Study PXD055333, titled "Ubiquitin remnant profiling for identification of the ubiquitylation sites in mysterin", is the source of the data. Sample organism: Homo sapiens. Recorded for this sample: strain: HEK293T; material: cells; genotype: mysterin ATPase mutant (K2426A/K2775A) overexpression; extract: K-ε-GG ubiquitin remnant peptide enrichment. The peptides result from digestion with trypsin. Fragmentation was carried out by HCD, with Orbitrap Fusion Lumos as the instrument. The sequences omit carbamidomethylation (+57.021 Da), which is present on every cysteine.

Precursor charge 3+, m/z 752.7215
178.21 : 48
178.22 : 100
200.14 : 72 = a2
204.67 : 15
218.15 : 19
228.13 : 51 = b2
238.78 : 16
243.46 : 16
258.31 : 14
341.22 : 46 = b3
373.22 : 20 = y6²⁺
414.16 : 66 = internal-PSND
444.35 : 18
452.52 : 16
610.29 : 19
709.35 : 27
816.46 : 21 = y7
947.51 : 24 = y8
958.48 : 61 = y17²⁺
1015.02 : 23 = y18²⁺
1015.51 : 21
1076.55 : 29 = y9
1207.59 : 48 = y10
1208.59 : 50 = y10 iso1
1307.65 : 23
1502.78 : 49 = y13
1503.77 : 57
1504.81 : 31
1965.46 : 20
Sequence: NLLPSNDPVVMEMASK(+114.04)AIGR
Conf.: 0.90
Mods: a diglycine remnant of ubiquitin on K16 | Molecular formula: C95H162N28O31S2 | Monoisotopic mass: 2255.1402 Da | Mass error: +1.1 ppm | Bond coverage: 8 of 19 | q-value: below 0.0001 | Protein: Serine/threonine-protein kinase mTOR (MTOR, P42345) | Species: Homo sapiens